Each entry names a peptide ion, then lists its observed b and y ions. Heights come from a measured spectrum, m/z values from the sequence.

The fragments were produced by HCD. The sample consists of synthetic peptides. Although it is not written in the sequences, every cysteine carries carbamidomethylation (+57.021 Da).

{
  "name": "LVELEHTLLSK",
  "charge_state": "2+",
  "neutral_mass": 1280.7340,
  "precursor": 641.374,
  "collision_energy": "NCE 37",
  "mass_to_charge": [147.113, 213.160, 234.145, 342.202, 347.229, 349.713, 414.235, 455.286, 460.313, 470.777, 535.298, 561.361, 584.329, 584.832, 698.420, 721.388, 822.436, 827.462, 935.520, 940.546, 1048.604, 1069.589, 1135.636, 1168.657],
  "abundance": [44, 100, 71, 40, 24, 10, 3, 4, 24, 9, 11, 33, 2, 7, 37, 6, 16, 24, 8, 20, 2, 28, 3, 5],
  "annotation": ["y1", "b2", "y2", "b3", "y3", "y6^2", "y7^2", "b4", "y4", "y8^2", "y9^2", "y5", "b5", "y10^2", "y6", "b6", "b7", "y7", "b8", "y8", "b9", "y9", "b10", "y10"]
}

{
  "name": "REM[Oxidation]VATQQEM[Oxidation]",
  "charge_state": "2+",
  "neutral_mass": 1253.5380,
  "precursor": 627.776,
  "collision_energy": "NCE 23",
  "mass_to_charge": [166.053, 286.151, 295.096, 416.703, 423.154, 433.186, 480.732, 532.255, 545.253, 551.213, 603.292, 652.261, 704.340, 723.298, 822.366, 832.398, 960.457, 1089.499],
  "abundance": [80, 3, 50, 4, 44, 9, 10, 33, 35, 22, 71, 38, 51, 19, 5, 84, 100, 91],
  "annotation": ["y1", "b2", "y2", "b7^2", "y3", "b3", "b8^2", "b4", "b9^2", "y4", "b5", "y5", "b6", "y6", "y7", "b7", "b8", "b9"]
}

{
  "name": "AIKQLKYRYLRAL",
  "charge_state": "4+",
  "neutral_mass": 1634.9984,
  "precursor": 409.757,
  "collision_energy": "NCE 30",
  "mass_to_charge": [132.102, 185.128, 396.248, 399.249, 423.266, 441.935, 472.324, 477.780, 478.630, 484.633, 502.309, 522.328, 541.827, 598.369, 635.388, 662.398, 726.446],
  "abundance": [4, 7, 2, 1, 2, 4, 1, 23, 2, 100, 1, 27, 25, 40, 3, 96, 18],
  "annotation": ["y1", "b2", "y6^2", "y9^3", "b7^2", "y10^3", "y4", "y7^2", "b11^3", "y11^3", "b12^3", "y12^3", "y8^2", "y9^2", "y5", "y10^2", "y11^2"]
}

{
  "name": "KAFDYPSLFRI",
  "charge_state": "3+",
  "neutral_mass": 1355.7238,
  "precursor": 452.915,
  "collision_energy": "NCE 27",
  "mass_to_charge": [132.102, 200.139, 274.681, 288.203, 347.208, 361.679, 366.724, 405.195, 435.271, 462.235, 548.355, 625.298, 635.388, 732.440, 809.383],
  "abundance": [4, 2, 5, 4, 6, 3, 51, 3, 74, 67, 60, 96, 100, 41, 14],
  "annotation": ["y1", "b2", "y4^2", "y2", "b3", "b6^2", "y6^2", "b7^2", "y3", "b4", "y4", "b5", "y5", "y6", "b7"]
}

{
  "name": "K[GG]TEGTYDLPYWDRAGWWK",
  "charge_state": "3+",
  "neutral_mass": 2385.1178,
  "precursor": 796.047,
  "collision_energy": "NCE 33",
  "mass_to_charge": [147.113, 333.192, 344.193, 473.235, 519.271, 530.257, 552.772, 631.305, 647.330, 682.830, 739.372, 796.886, 803.431, 878.418, 909.395, 918.458, 928.941, 957.452, 1021.973, 1022.479, 1072.497, 1104.537, 1267.601, 1364.653, 1477.738, 1592.765],
  "abundance": [24, 23, 10, 10, 3, 3, 5, 7, 6, 56, 31, 3, 16, 11, 21, 15, 6, 24, 22, 27, 18, 27, 20, 100, 10, 6],
  "annotation": ["y1", "y2", "b2", "b3", "y3", "b4", "y8^2", "b5", "y5", "y10^2", "y11^2", "y12^2", "y6", "y13^2", "b7", "y7", "y14^2", "y15^2", "y16^2", "b8", "y17^2", "y8", "y9", "y10", "y11", "y12"]
}

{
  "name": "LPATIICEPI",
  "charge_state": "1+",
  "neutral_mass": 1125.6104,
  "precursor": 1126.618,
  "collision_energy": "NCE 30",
  "mass_to_charge": [211.144, 229.155, 282.181, 383.229, 496.313, 609.397, 631.312, 769.428, 898.470],
  "abundance": [8, 37, 6, 97, 100, 36, 4, 15, 33],
  "annotation": ["b2", "y2", "b3", "b4", "b5", "b6", "y5", "b7", "b8"]
}

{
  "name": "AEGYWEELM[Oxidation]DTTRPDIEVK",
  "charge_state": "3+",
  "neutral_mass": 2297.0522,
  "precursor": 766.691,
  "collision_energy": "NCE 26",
  "mass_to_charge": [147.113, 201.087, 246.181, 258.108, 421.172, 488.308, 529.796, 587.309, 607.251, 660.827, 717.369, 736.294, 781.890, 846.411, 939.451, 1020.983, 1049.494, 1058.584],
  "abundance": [5, 31, 11, 24, 14, 5, 3, 3, 7, 9, 16, 5, 36, 68, 100, 11, 56, 2],
  "annotation": ["y1", "b2", "y2", "b3", "b4", "y4", "y9^2", "y10^2", "b5", "y11^2", "y12^2", "b6", "y13^2", "y14^2", "y15^2", "y16^2", "y17^2", "y9"]
}

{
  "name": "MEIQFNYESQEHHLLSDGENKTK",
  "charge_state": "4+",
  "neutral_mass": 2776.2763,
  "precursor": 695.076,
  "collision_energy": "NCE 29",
  "mass_to_charge": [147.113, 245.653, 248.160, 261.090, 338.685, 374.174, 439.714, 490.298, 502.233, 574.952, 617.966, 649.301, 672.320, 676.362, 689.857, 710.335, 759.357, 763.344, 791.389, 802.044, 818.408, 839.738, 861.924, 877.731, 878.421, 882.753, 893.896, 926.445, 991.505, 1007.977, 1064.998, 1104.589, 1138.533, 1144.500, 1202.562, 1241.648],
  "abundance": [6, 1, 7, 100, 3, 14, 3, 5, 7, 5, 4, 6, 11, 17, 8, 10, 27, 9, 12, 13, 7, 13, 45, 4, 22, 4, 3, 36, 12, 28, 26, 4, 39, 3, 7, 5],
  "annotation": ["y1", "y4^2", "y2", "b2", "y6^2", "b3", "y8^2", "y4", "b4", "y15^3", "y16^3", "b5", "y17^3", "y6", "y12^2", "y18^3", "y19^3", "b6", "y7", "y20^3", "y14^2", "y21^3", "y15^2", "b22^3", "y8", "y22^3", "b14^2", "y16^2", "y9", "y17^2", "y18^2", "y10", "y19^2", "b19^2", "y20^2", "y11"]
}

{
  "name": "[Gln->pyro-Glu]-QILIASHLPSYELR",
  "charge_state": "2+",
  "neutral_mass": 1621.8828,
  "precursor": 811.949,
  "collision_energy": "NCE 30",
  "mass_to_charge": [175.119, 288.203, 338.207, 417.246, 451.292, 507.772, 522.329, 551.288, 580.309, 586.807, 609.361, 643.349, 667.341, 699.891, 746.420, 764.394, 859.504, 877.478, 1014.537, 1101.569, 1172.606, 1285.690, 1335.694],
  "abundance": [7, 19, 17, 2, 25, 10, 13, 9, 1, 13, 4, 10, 3, 5, 22, 100, 24, 27, 15, 21, 21, 2, 3],
  "annotation": ["y1", "y2", "b3", "y3", "b4", "y8^2", "b5", "y9^2", "y4", "y10^2", "b6", "y11^2", "y5", "y12^2", "b7", "y6", "b8", "y7", "y8", "y9", "y10", "y11", "b12"]
}

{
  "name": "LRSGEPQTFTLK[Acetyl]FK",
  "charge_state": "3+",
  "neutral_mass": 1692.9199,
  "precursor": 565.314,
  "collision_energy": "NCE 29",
  "mass_to_charge": [147.113, 270.192, 294.181, 320.674, 339.713, 384.704, 413.247, 414.246, 435.227, 464.287, 508.762, 543.289, 576.327, 577.371, 640.341, 678.419, 700.880, 768.400, 825.487, 869.448, 926.535, 1016.516, 1054.593],
  "abundance": [6, 4, 12, 16, 1, 13, 4, 4, 18, 21, 1, 100, 9, 23, 10, 57, 1, 25, 40, 10, 44, 4, 1],
  "annotation": ["y1", "b2", "y2", "b6^2", "y5^2", "b7^2", "y6^2", "b4", "b8^2", "y3", "b9^2", "b5", "y9^2", "y4", "b6", "y5", "b12^2", "b7", "y6", "b8", "y7", "b9", "y8"]
}